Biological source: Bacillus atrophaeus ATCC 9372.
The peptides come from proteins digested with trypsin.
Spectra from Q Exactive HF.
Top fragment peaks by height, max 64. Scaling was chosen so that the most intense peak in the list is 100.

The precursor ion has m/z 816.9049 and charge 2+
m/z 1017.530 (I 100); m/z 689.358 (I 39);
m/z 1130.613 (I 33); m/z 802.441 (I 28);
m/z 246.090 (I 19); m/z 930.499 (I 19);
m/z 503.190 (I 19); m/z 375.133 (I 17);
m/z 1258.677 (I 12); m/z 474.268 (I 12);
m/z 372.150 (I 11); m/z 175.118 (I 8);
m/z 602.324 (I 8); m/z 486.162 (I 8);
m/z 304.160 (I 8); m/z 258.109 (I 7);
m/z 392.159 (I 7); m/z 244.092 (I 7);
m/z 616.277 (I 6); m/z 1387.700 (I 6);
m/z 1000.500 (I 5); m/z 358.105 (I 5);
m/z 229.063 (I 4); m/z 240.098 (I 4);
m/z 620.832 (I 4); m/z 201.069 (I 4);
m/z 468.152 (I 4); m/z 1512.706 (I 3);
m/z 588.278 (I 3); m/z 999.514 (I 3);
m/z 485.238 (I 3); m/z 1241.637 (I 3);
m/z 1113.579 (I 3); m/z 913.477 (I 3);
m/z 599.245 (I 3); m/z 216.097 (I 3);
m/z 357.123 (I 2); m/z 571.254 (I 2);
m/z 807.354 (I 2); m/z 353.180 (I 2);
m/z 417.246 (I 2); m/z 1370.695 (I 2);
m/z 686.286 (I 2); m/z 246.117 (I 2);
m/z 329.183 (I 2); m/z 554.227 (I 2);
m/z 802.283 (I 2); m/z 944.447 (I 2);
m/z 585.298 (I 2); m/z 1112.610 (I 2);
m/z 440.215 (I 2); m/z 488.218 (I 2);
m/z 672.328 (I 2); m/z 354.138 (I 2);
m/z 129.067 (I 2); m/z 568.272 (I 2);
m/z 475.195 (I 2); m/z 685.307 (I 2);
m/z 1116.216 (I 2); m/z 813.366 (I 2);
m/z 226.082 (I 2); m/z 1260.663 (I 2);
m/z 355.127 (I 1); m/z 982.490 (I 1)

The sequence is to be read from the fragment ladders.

Neutral mass 1631.795 Da (precursor m/z 816.9049, 2+).

y series, read from the C-terminus, beginning at water plus a proton (19.018):
y1 175.118: +156.100 = R
y2 304.160: +129.042 = E
y3 417.246: +113.086 = L/I
y4 474.268: +57.022 = G
y5 602.324: +128.056 = Q
y6 689.358: +87.034 = S
y7 802.441: +113.083 = L/I
y8 930.499: +128.058 = Q
y9 1017.530: +87.031 = S
y10 1130.613: +113.083 = L/I
y11 1258.677: +128.064 = Q
What is left from the last y ion to MH+: 374.13 = a stretch of undetermined residues

Take a proton (1.007) as the start and read the b series from the N-terminus:
b2 246.090: +245.083 = tentatively M + N, order unknown
b3 375.133: +129.043 = E
b4 503.190: +128.057 = Q
b5 616.277: +113.087 = L/I
b ion 944.447: +328.170 = a stretch of undetermined residues

Together the steps give [245.083 Da]EQLSQLSQGLER, with each open stretch written as its mass. I and L are not distinguished.

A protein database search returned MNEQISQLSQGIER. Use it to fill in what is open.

MN weighs 245.083, for the gap of 245.083.
The whole peptide comes to 1631.794 Da, against 1631.795 measured.

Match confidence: confident, 99%
Assigned peaks: 175.118 = y1; 216.097 = internal SQ; 226.082 = internal NE-H2O; 229.063 = b2-NH3; 240.098 = internal EQ-H2O; 244.092 = internal NE; 246.090 = b2; 258.109 = internal EQ; 304.160 = y2; 329.183 = internal QIS; 354.138 = internal NEQ-H2O; 357.123 = b3-H2O; 358.105 = b3-NH3; 372.150 = internal NEQ; 375.133 = b3; 417.246 = y3; 474.268 = y4; 475.195 = a4; 485.238 = internal NEQI; 486.162 = b4-NH3; 503.190 = b4; 585.298 = y5-NH3; 588.278 = a5; 599.245 = b5-NH3; 602.324 = y5; 616.277 = b5; 620.832 = y11-H2O++; 672.328 = y6-NH3; 686.286 = b6-NH3; 689.358 = y6; 802.441 = y7; 913.477 = y8-NH3; 930.499 = y8; 944.447 = b8; 999.514 = y9-H2O; 1000.500 = y9-NH3; 1017.530 = y9; 1112.610 = y10-H2O; 1113.579 = y10-NH3; 1130.613 = y10; 1241.637 = y11-NH3; 1258.677 = y11; 1370.695 = y12-NH3